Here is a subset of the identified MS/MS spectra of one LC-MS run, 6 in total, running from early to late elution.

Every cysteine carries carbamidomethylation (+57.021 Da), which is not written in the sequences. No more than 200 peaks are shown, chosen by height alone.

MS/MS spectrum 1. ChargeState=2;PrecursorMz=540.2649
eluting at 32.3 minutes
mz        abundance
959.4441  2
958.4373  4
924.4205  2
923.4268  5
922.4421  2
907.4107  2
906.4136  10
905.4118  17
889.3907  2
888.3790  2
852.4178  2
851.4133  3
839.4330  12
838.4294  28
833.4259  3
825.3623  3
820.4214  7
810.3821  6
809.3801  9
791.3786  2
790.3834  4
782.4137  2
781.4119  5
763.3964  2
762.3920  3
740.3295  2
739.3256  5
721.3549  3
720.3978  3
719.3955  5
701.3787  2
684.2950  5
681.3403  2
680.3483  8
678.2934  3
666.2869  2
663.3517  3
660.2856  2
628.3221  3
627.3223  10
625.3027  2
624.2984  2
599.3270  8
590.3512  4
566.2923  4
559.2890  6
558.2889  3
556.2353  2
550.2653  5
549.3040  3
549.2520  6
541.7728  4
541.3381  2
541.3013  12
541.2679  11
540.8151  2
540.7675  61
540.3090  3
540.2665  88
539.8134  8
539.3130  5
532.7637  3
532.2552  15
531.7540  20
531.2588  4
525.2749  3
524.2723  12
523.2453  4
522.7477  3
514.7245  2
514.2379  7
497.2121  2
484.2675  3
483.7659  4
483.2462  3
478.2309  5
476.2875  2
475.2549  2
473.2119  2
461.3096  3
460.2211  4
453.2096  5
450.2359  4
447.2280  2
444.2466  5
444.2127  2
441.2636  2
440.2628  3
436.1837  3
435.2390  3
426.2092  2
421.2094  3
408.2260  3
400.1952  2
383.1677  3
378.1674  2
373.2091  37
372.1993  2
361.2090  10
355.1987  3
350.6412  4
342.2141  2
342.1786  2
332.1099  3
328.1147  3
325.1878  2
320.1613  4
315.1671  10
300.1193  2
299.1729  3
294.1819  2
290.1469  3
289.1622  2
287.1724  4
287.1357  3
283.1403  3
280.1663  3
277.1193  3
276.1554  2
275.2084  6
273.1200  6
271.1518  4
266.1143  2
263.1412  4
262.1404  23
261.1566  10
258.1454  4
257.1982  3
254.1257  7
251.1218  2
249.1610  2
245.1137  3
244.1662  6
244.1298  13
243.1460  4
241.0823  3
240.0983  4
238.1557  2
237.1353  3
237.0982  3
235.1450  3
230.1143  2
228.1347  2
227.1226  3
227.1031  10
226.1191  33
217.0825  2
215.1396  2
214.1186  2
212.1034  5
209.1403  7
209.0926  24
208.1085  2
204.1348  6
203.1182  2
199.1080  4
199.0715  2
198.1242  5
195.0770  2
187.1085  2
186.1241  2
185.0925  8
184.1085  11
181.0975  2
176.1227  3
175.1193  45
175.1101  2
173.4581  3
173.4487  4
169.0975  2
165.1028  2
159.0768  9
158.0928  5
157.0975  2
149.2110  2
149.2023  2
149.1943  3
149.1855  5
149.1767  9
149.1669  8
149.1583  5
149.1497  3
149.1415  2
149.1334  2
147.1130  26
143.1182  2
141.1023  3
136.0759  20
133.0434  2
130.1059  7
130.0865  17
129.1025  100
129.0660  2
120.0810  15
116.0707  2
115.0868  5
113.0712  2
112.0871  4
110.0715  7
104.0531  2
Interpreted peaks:
| m/z | ion |
|---|---|
| 540.2665 | precursor^2 |
| 540.7675 | precursor^2 iso1 |
| 175.1193 | y1 |
| 531.7540 | precursor-NH3^2 |
| 136.0759 | immonium Y |
| 905.4118 | b7 |
| 532.2552 | precursor-NH3^2 iso1 |
| 541.2679 | precursor^2 iso2 |
| 906.4136 | b7 iso1 |
| 627.3223 | b5 |
| 809.3801 | y6 |
| 599.3270 | a5 |
| 514.2379 | b4 |
| 254.1257 | b2-NH3 |
| 810.3821 | y6 iso1 |
| 273.1200 | y2-NH3 |
| 453.2096 | y3 |
| 158.0928 | y1-NH3 |
| 790.3834 | b6 |
| 112.0871 | immonium R-NH3 |
| 531.2588 | precursor-H2O^2 |
| 541.7728 | precursor^2 iso3 |
| 566.2923 | y4 |
| 271.1518 | b2 |
| 436.1837 | y3-NH3 |
| 762.3920 | a6 |
| 628.3221 | b5 iso1 |
| 290.1469 | y2 |
| 483.2462 | y7^2 |
| 176.1227 | y1 iso1 |
| 383.1677 | b3-NH3 |
| 763.3964 | a6 iso1 |
| 888.3790 | b7-NH3 |
| 372.1993 | a3 |
| 907.4107 | b7 iso2 |
| 400.1952 | b3 |
| 497.2121 | b4-NH3 |
Match: NRENLYDR
Confidence: 0.99
Competing matches: none found
PTMs: none; Precursor mass error: -0.3 ppm; Cleavages seen: 7 of 7; Measured neutral mass: 1078.515 Da
Apparently also in the isolation window: TGAGMLDCKK (2+, m/z 540.76): y1 147.1130, b2 159.0768, b3 230.1143, y2 275.2084, b4 287.1357, y3 435.2390, y4 550.2653, y5 663.3517, y7 851.4133

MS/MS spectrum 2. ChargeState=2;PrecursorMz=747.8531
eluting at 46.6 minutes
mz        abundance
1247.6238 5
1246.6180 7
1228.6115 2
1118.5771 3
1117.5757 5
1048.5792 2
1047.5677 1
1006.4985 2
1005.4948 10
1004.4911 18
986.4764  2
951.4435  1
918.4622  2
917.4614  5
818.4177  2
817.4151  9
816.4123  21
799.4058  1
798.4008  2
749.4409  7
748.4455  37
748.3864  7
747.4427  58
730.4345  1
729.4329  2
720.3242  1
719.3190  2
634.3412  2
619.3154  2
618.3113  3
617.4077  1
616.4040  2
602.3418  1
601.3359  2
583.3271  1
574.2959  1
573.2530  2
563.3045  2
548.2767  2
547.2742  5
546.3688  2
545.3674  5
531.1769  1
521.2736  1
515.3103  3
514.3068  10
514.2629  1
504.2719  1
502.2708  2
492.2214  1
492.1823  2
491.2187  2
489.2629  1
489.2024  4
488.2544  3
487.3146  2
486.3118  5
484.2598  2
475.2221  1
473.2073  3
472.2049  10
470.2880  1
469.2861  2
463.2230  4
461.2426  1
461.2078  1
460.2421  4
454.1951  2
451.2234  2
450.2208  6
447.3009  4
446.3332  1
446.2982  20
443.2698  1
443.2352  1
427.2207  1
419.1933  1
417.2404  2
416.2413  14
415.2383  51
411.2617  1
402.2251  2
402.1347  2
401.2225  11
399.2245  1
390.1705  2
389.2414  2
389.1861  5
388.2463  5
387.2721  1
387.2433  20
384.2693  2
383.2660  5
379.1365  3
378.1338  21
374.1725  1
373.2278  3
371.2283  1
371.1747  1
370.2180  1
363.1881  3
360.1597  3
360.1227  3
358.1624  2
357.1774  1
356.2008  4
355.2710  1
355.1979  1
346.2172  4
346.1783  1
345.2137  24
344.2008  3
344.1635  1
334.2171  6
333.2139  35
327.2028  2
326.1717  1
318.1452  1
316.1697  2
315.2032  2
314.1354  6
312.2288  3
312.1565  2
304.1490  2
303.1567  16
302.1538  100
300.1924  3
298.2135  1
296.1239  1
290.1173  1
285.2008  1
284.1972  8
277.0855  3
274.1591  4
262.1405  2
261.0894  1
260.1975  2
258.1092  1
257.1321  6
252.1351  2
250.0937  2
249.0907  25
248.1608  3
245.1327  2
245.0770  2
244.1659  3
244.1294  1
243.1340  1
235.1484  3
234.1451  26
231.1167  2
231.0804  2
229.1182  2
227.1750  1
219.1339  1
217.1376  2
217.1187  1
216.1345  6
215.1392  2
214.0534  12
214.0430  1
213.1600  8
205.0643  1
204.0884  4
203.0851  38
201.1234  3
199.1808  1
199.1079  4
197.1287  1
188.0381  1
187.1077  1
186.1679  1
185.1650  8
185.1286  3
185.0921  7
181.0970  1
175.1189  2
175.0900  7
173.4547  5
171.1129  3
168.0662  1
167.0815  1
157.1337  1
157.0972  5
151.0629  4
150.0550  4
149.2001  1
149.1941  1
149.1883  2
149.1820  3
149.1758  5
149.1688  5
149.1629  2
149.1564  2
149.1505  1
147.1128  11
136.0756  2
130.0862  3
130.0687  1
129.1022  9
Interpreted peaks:
| m/z | ion |
|---|---|
| 249.0907 | b2 |
| 345.2137 | y3 |
| 378.1338 | b3 |
| 816.4123 | y8 |
| 1004.4911 | y10 |
| 147.1128 | y1 |
| 472.2049 | int. PTASD |
| 1005.4948 | y10 iso1 |
| 129.1022 | y1-H2O |
| 817.4151 | y8 iso1 |
| 1246.6180 | y12 |
| 185.0921 | b2-CH4SO |
| 314.1354 | b3-CH4SO |
| 1247.6238 | y12 iso1 |
| 547.2742 | y5 |
| 1117.5757 | y11 |
| 917.4614 | y9 |
| 463.2230 | a4 |
| 346.2172 | y3 iso1 |
| 460.2421 | y4 |
| 379.1365 | b3 iso1 |
| 360.1227 | b3-H2O |
| 618.3113 | y6 |
| 130.0862 | y1-NH3 |
| 1118.5771 | y11 iso1 |
| 473.2073 | int. PTASD iso1 |
| 248.1608 | y2 |
| 327.2028 | y3-H2O |
| 798.4008 | y8-H2O |
| 818.4177 | y8 iso2 |
| 390.1705 | int. M[Oxidation]EI |
| 491.2187 | b4 |
| 231.0804 | b2-H2O |
| 986.4764 | y10-H2O |
| 1006.4985 | y10 iso2 |
| 918.4622 | y9 iso1 |
| 250.0937 | b2 iso1 |
| 1228.6115 | y12-H2O |
| 548.2767 | y5 iso1 |
| 619.3154 | y6 iso1 |
| 427.2207 | b4-CH4SO |
| 357.1774 | int. PTAS |
| 461.2426 | y4 iso1 |
| 799.4058 | y8-H2O iso1 |
| 492.2214 | b4 iso1 |
| 399.2245 | int. ISTP |
Match: TM[Oxidation]EISTPTASDPTK
Confidence: 0.99
Competing matches: none found
PTMs: oxidation on M2; Precursor mass error: -0.2 ppm; Cleavages seen: 11 of 13; Measured neutral mass: 1493.692 Da

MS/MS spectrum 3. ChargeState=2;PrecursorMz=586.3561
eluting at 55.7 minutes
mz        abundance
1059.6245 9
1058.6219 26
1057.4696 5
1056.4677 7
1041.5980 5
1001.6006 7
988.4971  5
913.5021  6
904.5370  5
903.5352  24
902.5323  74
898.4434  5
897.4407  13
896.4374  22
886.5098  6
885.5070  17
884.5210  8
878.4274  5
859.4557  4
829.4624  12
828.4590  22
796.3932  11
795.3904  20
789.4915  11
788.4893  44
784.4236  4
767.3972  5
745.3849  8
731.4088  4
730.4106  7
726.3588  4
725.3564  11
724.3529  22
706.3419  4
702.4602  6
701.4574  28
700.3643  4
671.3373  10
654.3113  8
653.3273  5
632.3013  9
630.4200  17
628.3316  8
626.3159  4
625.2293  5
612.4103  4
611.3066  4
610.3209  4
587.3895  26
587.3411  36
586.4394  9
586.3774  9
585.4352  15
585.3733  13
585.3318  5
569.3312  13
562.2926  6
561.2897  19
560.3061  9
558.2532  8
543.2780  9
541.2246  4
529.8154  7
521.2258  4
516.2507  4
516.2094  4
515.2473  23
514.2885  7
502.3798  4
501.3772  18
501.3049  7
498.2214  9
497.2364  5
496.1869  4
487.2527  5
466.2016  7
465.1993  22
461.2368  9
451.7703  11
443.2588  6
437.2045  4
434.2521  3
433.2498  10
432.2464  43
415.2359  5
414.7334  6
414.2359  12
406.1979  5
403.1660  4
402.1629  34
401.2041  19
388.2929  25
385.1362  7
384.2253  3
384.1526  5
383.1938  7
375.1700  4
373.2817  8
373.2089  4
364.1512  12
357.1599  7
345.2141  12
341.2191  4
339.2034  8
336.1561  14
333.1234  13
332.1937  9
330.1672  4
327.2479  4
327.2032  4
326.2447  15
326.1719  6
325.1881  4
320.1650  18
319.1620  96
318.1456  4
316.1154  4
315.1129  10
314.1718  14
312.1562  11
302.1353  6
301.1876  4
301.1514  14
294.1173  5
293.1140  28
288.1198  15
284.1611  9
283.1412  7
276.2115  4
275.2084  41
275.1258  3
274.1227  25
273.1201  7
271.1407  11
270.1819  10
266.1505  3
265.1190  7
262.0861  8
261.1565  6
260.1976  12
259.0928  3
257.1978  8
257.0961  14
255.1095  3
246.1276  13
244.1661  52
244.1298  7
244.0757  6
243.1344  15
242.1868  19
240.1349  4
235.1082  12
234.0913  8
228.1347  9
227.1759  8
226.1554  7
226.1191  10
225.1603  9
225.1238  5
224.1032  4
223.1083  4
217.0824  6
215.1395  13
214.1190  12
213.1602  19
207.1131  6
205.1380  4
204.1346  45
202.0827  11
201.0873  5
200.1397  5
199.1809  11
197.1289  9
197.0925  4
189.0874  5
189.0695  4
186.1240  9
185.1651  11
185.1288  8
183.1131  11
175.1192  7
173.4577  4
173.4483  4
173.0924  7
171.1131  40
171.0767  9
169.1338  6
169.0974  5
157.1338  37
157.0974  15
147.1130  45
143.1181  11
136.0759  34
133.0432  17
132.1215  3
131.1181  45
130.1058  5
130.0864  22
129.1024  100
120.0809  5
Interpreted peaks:
| m/z | ion |
|---|---|
| 129.1024 | y1-H2O |
| 902.5323 | y8 |
| 147.1130 | y1 |
| 788.4893 | y7 |
| 275.2084 | y2 |
| 171.1131 | b2 |
| 402.1629 | int. NSAE |
| 701.4574 | y6 |
| 1058.6219 | y10 |
| 388.2929 | y3 |
| 903.5352 | y8 iso1 |
| 130.0864 | y1-NH3 |
| 242.1868 | a3 |
| 401.2041 | int. SAEI |
| 501.3772 | y4 |
| 630.4200 | y5 |
| 885.5070 | y8-NH3 |
| 288.1198 | int. SAE |
| 301.1514 | int. VNS |
| 314.1718 | int. AEI |
| 451.7703 | y8^2 |
| 789.4915 | y7 iso1 |
| 143.1181 | a2 |
| 271.1407 | int. GVN |
| 270.1819 | b3 |
| 671.3373 | b7 |
| 1059.6245 | y10 iso1 |
| 257.1978 | y2-H2O |
| 654.3113 | b7-NH3 |
| 884.5210 | y8-H2O |
| 1001.6006 | y9 |
| 529.8154 | y10^2 |
| 501.3049 | y9^2 |
| 283.1412 | int. VNS-H2O |
| 273.1201 | int. NSA |
| 702.4602 | y6 iso1 |
| 443.2588 | y8-NH3^2 |
| 886.5098 | y8-NH3 iso1 |
| 904.5370 | y8 iso2 |
| 1041.5980 | y10-NH3 |
| 767.3972 | b8-NH3 |
| 130.1058 | y1-H2O iso1 |
| 653.3273 | b7-H2O |
| 784.4236 | b8 |
| 612.4103 | y5-H2O |
| 403.1660 | int. NSAE iso1 |
| 276.2115 | y2 iso1 |
| 502.3798 | y4 iso1 |
| 384.2253 | b4 |
| 255.1095 | int. NSA-H2O |
Match: LGVNSAEIIKK
Confidence: 0.99
Competing matches: none found
PTMs: none; Precursor mass error: +0.4 ppm; Cleavages seen: 10 of 10; Measured neutral mass: 1170.698 Da
Apparently also in the isolation window: ICTAYEIDGK (2+, m/z 585.28): y2 204.1346, b2 274.1227, y3 319.1620, b3 375.1700, y4 432.2464, y5 561.2897, y6 724.3529, y7 795.3904, y8 896.4374, y9 1056.4677

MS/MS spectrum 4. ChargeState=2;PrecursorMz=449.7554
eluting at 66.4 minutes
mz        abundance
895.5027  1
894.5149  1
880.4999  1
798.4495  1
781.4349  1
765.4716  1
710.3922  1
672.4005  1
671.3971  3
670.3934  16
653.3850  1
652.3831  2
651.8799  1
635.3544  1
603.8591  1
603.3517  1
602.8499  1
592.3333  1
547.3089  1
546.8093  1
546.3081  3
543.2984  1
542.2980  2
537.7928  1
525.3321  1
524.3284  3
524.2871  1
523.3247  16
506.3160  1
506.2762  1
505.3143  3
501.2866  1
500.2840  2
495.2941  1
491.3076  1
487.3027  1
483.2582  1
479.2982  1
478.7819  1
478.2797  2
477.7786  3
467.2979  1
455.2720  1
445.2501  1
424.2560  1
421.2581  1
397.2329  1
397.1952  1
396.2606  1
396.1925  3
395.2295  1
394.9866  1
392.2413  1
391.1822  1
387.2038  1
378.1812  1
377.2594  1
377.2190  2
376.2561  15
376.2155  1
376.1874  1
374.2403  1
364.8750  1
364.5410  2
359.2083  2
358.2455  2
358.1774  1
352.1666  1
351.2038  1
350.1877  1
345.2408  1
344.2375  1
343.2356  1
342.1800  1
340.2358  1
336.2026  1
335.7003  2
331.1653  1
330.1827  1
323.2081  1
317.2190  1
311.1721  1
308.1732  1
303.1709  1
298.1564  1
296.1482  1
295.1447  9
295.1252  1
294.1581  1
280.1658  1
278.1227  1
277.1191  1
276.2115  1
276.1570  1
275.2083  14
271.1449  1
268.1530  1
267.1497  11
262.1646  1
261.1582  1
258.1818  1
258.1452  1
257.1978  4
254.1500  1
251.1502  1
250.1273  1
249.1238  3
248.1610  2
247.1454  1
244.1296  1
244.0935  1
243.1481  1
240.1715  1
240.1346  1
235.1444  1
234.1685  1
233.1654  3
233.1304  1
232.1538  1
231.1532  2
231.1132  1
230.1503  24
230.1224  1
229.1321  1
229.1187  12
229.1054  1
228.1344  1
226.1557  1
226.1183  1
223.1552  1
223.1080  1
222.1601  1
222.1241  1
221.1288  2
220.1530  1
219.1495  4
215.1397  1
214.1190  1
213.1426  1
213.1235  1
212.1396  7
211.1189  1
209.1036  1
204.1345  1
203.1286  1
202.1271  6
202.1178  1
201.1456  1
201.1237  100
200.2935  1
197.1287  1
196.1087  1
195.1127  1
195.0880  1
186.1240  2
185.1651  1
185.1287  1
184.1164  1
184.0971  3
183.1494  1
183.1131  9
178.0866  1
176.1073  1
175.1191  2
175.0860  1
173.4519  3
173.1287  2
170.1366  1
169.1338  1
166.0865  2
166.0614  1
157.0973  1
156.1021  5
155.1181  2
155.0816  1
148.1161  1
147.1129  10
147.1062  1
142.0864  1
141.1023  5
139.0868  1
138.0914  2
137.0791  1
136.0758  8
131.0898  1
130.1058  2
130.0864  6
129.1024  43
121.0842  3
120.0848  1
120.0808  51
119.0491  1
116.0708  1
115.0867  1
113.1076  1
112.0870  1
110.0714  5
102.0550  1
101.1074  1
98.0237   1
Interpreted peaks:
| m/z | ion |
|---|---|
| 201.1237 | a2 |
| 120.0808 | immonium F |
| 129.1024 | y1-H2O |
| 230.1503 | int. TK |
| 670.3934 | y5 |
| 523.3247 | y4 |
| 376.2561 | y3 |
| 275.2083 | y2 |
| 229.1187 | b2 |
| 267.1497 | int. FF-CO |
| 147.1129 | y1 |
| 295.1447 | int. FF |
| 212.1396 | int. TK-H2O |
| 202.1271 | a2 iso1 |
| 130.0864 | y1-NH3 |
| 257.1978 | y2-H2O |
| 671.3971 | y5 iso1 |
| 396.1925 | int. FFT |
| 233.1654 | int. LF-CO |
| 121.0842 | immonium F iso1 |
| 505.3143 | y4-H2O |
| 249.1238 | int. FT |
| 524.3284 | y4 iso1 |
| 359.2083 | int. FTK-H2O |
| 130.1058 | y1-H2O iso1 |
| 358.2455 | y3-H2O |
| 377.2190 | int. FTK |
| 221.1288 | int. FT-CO |
| 335.7003 | y5^2 |
| 652.3831 | y5-H2O |
| 231.1532 | int. TK iso1 |
| 258.1818 | y2-NH3 |
| 376.1874 | b3 |
| 377.2594 | y3 iso1 |
| 296.1482 | int. FF iso1 |
| 261.1582 | int. LF |
| 101.1074 | immonium K |
| 672.4005 | y5 iso2 |
| 268.1530 | int. FF-CO iso1 |
| 276.2115 | y2 iso1 |
| 230.1224 | b2 iso1 |
| 378.1812 | int. FFT-H2O |
| 524.2871 | int. FFTK |
| 231.1132 | int. FT-H2O |
| 653.3850 | y5-H2O iso1 |
| 336.2026 | y5^2 iso1 |
| 250.1273 | int. FT iso1 |
| 148.1161 | y1 iso1 |
| 213.1426 | int. TK-H2O iso1 |
| 358.1774 | b3-H2O |
| 392.2413 | y6^2 |
| 232.1538 | int. TK iso2 |
| 525.3321 | y4 iso2 |
| 506.3160 | y4-H2O iso1 |
| 262.1646 | int. LF iso1 |
| 765.4716 | y6-H2O |
| 397.1952 | int. FFT iso1 |
| 234.1685 | int. LF-CO iso1 |
| 203.1286 | a2 iso2 |
| 131.0898 | y1-NH3 iso1 |
Match: DLFFTKK
Confidence: 0.98
Competing matches: none found
PTMs: none; Precursor mass error: +0.3 ppm; Cleavages seen: 6 of 6; Measured neutral mass: 897.496 Da

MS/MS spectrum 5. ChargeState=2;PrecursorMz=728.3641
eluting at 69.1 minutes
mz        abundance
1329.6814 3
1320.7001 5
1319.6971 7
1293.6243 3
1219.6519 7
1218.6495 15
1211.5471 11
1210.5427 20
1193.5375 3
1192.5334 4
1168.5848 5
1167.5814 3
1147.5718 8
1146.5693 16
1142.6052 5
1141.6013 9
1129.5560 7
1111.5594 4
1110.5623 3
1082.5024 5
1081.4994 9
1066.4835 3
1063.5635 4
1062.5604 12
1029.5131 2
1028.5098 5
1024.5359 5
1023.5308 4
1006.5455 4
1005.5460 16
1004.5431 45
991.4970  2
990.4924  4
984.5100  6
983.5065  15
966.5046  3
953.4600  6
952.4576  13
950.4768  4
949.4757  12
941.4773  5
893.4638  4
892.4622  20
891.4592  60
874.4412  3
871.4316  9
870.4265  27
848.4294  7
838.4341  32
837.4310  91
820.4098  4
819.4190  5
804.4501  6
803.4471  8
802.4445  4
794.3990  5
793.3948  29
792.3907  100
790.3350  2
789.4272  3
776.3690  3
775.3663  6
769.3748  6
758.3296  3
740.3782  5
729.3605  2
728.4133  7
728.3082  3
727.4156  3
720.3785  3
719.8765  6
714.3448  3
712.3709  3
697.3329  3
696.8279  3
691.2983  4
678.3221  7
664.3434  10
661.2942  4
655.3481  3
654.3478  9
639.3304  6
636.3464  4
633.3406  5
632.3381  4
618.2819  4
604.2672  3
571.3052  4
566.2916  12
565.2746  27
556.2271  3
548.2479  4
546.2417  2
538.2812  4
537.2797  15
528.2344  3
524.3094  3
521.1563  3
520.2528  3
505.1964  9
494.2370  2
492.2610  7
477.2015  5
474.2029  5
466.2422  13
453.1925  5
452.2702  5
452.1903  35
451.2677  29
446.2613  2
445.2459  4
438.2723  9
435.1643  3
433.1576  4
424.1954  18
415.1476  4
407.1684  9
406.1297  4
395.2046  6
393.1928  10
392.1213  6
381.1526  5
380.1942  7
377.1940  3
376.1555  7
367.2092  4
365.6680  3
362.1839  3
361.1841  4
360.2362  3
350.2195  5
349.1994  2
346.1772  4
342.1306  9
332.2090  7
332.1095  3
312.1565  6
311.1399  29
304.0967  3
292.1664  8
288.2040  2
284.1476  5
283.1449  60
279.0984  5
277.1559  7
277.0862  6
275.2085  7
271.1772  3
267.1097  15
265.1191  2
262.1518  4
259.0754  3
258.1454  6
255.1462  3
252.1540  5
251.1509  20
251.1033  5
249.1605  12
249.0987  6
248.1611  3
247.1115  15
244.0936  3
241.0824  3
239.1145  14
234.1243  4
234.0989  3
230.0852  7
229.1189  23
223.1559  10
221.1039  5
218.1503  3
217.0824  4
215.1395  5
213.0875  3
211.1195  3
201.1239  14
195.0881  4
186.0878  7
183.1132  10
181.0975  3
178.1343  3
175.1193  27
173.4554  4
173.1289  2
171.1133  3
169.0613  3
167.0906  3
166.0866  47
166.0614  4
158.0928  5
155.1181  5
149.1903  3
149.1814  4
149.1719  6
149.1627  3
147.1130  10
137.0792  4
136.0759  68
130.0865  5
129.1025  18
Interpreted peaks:
| m/z | ion |
|---|---|
| 792.3907 | y6 |
| 136.0759 | immonium Y |
| 891.4592 | y7 |
| 1004.5431 | y8 |
| 452.1903 | b4 |
| 793.3948 | y6 iso1 |
| 451.2677 | y3 |
| 175.1193 | y1 |
| 565.2746 | b5 |
| 892.4622 | y7 iso1 |
| 424.1954 | a4 |
| 1005.5460 | y8 iso1 |
| 537.2797 | a5 |
| 566.2916 | y4 |
| 664.3434 | b6 |
| 505.1964 | int. PEDY |
| 1141.6013 | y9 |
| 342.1306 | int. PED |
| 186.0878 | b2 |
| 380.1942 | int. EHL |
| 775.3663 | y6-NH3 |
| 794.3990 | y6 iso2 |
| 452.2702 | y3 iso1 |
| 453.1925 | b4 iso1 |
| 350.2195 | int. HLV |
| 381.1526 | int. NEH |
| 158.0928 | a2 |
| 1142.6052 | y9 iso1 |
| 1006.5455 | y8 iso2 |
| 137.0792 | immonium Y iso1 |
| 538.2812 | a5 iso1 |
| 571.3052 | y9^2 |
| 893.4638 | y7 iso2 |
| 548.2479 | b5-NH3 |
| 618.2819 | int. PEDYI |
| 636.3464 | a6 |
| 435.1643 | b4-NH3 |
| 776.3690 | y6-NH3 iso1 |
| 362.1839 | int. EHL-H2O |
| 169.0613 | b2-NH3 |
| 874.4412 | y7-NH3 |
| 271.1772 | y2-NH3 |
| 288.2040 | y2 |
| 494.2370 | int. NEHL |
Match: ANEHLVPEDYIR
Confidence: 0.99
Competing matches: none found
PTMs: none; Precursor mass error: -1.2 ppm; Cleavages seen: 9 of 11; Measured neutral mass: 1454.714 Da
Apparently also in the isolation window: YFYLTDSEYKK (2+, m/z 728.85): y1 147.1130, y2 275.2085, b2 311.1399, y3 438.2723, b3 474.2029, y5 654.3478, y6 769.3748, y7 870.4265, y8 983.5065, y9 1146.5693

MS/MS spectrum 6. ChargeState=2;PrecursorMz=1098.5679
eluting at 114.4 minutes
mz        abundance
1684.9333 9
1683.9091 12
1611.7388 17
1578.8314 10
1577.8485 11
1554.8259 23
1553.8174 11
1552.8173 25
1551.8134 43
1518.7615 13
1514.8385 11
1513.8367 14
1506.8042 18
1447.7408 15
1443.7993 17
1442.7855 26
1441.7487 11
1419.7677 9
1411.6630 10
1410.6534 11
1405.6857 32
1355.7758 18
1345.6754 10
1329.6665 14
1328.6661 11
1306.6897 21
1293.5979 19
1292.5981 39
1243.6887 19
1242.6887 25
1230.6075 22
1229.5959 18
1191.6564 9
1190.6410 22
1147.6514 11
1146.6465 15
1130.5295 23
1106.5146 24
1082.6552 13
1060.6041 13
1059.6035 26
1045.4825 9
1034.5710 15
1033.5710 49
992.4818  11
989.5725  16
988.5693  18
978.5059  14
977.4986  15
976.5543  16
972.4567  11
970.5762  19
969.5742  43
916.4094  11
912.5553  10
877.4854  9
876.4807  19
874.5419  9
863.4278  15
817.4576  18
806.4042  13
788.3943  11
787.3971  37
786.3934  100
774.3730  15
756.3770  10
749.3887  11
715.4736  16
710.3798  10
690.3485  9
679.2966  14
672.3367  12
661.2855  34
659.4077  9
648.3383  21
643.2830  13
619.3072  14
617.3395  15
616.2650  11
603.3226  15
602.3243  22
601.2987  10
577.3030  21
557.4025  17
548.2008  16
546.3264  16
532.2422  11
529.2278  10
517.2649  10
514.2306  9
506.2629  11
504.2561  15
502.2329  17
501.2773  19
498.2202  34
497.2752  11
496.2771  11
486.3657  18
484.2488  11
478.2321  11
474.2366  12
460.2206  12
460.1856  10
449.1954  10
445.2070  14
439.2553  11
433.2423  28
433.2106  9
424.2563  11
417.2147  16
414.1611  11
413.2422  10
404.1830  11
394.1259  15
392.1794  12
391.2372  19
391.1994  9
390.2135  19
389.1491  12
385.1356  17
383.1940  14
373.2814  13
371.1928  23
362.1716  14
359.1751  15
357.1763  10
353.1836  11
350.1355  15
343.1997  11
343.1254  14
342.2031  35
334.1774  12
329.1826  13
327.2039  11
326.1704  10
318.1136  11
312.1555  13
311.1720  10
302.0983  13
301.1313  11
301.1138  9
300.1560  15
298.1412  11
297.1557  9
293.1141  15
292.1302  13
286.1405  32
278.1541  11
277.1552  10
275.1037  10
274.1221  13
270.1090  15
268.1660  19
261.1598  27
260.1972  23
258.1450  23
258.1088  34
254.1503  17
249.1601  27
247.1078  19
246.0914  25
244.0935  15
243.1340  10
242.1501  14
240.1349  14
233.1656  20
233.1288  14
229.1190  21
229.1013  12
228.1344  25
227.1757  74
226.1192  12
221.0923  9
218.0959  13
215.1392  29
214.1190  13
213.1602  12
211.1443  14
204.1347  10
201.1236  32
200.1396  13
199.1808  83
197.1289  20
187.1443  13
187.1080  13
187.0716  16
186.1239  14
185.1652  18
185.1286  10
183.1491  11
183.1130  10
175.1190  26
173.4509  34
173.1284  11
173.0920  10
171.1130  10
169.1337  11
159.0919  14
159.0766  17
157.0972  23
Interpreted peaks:
| m/z | ion |
|---|---|
| 1033.5710 | y11 |
| 969.5742 | y11-CH4SO |
| 286.1405 | b3 |
| 1242.6887 | y13-CH4SO |
| 157.0972 | b2 |
| 258.1450 | a3 |
| 260.1972 | y2 |
| 1306.6897 | y13 |
| 970.5762 | y11-CH4SO iso1 |
| 1243.6887 | y13-CH4SO iso1 |
| 1355.7758 | y14-CH4SO |
| 1506.8042 | y15 |
| 486.3657 | y4 |
| 557.4025 | y5 |
| 715.4736 | y7 |
| 976.5543 | y10 |
| 1146.6465 | y12 |
| 1034.5710 | y11 iso1 |
| 1513.8367 | y16-CH4SO |
| 619.3072 | b6 |
| 1082.6552 | y12-CH4SO |
| 373.2814 | y3 |
| 672.3367 | b7-H2O |
| 1147.6514 | y12 iso1 |
| 1514.8385 | y16-CH4SO iso1 |
| 1577.8485 | y16 |
| 912.5553 | y10-CH4SO |
| 601.2987 | b6-H2O |
| 690.3485 | b7 |
| 1419.7677 | y14 |
Match: GVEYGLASLCIGGGM[Oxidation]GTALILK
Confidence: 0.90
Competing matches: none found
PTMs: oxidation on M15; Precursor mass error: -5.4 ppm; Cleavages seen: 14 of 21; Measured neutral mass: 2195.121 Da

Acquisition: Material from Fusobacterium nucleatum subsp. nucleatum ATCC 23726 was analysed. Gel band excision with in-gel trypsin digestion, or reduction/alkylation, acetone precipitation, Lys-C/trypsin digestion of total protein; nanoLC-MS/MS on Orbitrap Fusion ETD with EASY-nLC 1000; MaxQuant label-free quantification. Recorded for this sample: strain: ATCC 23726; material: cells; genome: NZ_CP028109.1. The peptides result from digestion with trypsin. Precursors were fragmented using HCD; instrument: Orbitrap Fusion.